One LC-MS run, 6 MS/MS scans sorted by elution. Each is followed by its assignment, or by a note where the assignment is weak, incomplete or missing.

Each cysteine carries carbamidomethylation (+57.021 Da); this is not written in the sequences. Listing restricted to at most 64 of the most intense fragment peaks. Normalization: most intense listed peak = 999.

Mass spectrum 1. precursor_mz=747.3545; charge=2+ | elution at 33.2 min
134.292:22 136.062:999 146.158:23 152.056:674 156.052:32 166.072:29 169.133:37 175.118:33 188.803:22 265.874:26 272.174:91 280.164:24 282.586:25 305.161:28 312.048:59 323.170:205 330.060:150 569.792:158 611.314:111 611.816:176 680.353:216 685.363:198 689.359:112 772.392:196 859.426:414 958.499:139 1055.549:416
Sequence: VGTT(+79.97)PVSSPSQTPR [good]
Matched intensity: 36%; Protein: Neurobeachin-like protein 2 (NBEAL2, Q6ZNJ1); Species: Homo sapiens; Observed mass: 1492.694 Da
Ion assignments: 1055.549 y10; 859.426 y8; 685.363 y6; 772.392 y7; 569.792 y11-H3PO4^2; 958.499 y9; 272.174 y2; 175.118 y1

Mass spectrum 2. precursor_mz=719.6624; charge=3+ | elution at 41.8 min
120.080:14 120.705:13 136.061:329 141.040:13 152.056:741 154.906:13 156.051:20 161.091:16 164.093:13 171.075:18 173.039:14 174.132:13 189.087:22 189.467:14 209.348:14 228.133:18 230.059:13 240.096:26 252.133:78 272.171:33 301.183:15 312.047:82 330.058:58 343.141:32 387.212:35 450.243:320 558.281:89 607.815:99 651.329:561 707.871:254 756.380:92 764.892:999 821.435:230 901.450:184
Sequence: STS(+79.97)CINLSVTDAGGSAQRPR [fair]; S(+79.97)TSCINLSVTDAGGSAQRPR [speculative]; ST(+79.97)SCINLSVTDAGGSAQRPR [speculative]
Protein: Protein spire homolog 2 (SPIRE2, Q8WWL2); Species: Homo sapiens; Observed mass: 2155.965 Da
Ion assignments for the first candidate: 764.892 y15^2; 651.329 y13^2; 450.243 y9^2; 707.871 y14^2; 821.435 y16^2; 901.450 y17^2; 607.815 y12^2; 756.380 y15-NH3^2; 558.281 y11^2; 272.171 y2; 189.087 b2; 171.075 b2-H2O; 228.133 internal-IN; 161.091 a2

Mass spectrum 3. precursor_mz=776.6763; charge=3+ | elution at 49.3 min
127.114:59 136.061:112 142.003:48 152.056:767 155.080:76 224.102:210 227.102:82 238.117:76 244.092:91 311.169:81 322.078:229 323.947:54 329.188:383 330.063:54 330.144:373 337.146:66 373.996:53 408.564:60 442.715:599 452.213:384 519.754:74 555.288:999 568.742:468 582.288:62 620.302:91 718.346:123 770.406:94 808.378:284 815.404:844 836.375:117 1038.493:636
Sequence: AN(+0.98)GLPAGPEPASEPGS(+79.97)PYPEGPR [good]
Matched intensity: 70%; Protein: Pleckstrin homology domain-containing family A member 6 (PLEKHA6, Q9Y2H5); Species: Homo sapiens; Observed mass: 2327.007 Da
Ion assignments: 555.288 y5; 815.404 y7; 1038.493 y10-H3PO4; 442.715 y8-H3PO4^2; 568.742 y10^2; 452.213 internal-PAGPE; 329.188 y3; 808.378 b9; 322.078 internal-PGS(+79.97); 718.346 y6; 244.092 b3; 227.102 internal-PE; 155.080 internal-GP; 519.754 y10-H3PO4^2; 582.288 b7

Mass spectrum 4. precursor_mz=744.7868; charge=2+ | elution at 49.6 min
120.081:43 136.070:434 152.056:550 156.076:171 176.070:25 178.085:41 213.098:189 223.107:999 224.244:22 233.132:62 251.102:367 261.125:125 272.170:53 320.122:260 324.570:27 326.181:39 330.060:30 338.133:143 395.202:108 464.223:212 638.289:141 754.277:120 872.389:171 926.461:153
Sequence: SYSYSFSSSS(+79.97)IGH [tentative]; SYSYSFSSS(+79.97)SIGH [speculative]; SYSYSFSS(+79.97)SSIGH [speculative]; SYSYSFS(+79.97)SSSIGH [speculative]
Protein: Desmoplakin (DSP, P15924); Species: Homo sapiens; Observed mass: 1487.559 Da
Ion assignments for the first candidate: 223.107 a2; 251.102 b2; 320.122 b3-H2O; 213.098 y2; 156.076 y1; 338.133 b3; 754.277 y7; 395.202 y4-H3PO4; 120.081 immonium F; 326.181 y3

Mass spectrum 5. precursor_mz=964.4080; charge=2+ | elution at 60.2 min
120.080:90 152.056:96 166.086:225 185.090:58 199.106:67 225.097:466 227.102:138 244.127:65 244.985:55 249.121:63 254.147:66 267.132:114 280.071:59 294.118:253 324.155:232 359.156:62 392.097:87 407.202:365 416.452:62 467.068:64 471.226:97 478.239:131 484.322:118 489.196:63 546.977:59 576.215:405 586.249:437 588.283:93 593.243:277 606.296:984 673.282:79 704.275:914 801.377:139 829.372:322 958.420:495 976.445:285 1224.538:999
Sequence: SHS(+79.97)LAQPPEFDSGVETF [good]
Matched intensity: 74%; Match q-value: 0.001; Protein: Tight junction protein 1 (TJP1, Q07157); Species: Homo sapiens; Observed mass: 1926.801 Da
Ion assignments: 1224.538 y11; 606.296 b6-H3PO4; 704.275 b6; 225.097 b2; 586.249 internal-PPEFD; 576.215 b5; 407.202 b4-H3PO4; 294.118 b3-H3PO4; 324.155 internal-PPE; 166.086 y1; 227.102 internal-PE; 478.239 b5-H3PO4; 267.132 y2; 471.226 internal-PPEF; 120.080 immonium F; 392.097 b3; 673.282 internal-PPEFDS; 199.106 internal-PE-CO; 244.127 internal-SGV; 489.196 internal-PEFD; 249.121 y2-H2O; 359.156 internal-DSGV

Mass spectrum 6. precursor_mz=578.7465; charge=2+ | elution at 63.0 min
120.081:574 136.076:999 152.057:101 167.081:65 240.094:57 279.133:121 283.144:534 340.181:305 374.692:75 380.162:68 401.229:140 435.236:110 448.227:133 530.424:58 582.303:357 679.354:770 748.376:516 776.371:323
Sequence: YFS(+79.97)PFRPY [firm]
Matched intensity: 89%; Protein: Serine/arginine-rich splicing factor 9 (SRSF9, Q13242); Species: Homo sapiens; Observed mass: 1155.478 Da
Ion assignments: 136.076 immonium Y; 679.354 y5; 120.081 immonium F; 283.144 a2; 748.376 y6-H3PO4; 582.303 y4; 340.181 y5^2; 401.229 internal-PFR; 448.227 y7-H3PO4^2; 279.133 y2; 435.236 y3; 374.692 y6-H3PO4^2; 380.162 b3-H3PO4

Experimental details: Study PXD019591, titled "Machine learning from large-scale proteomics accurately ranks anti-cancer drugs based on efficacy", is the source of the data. The sample is from Homo sapiens. Digest: trypsin. The instrument was Q Exactive Plus.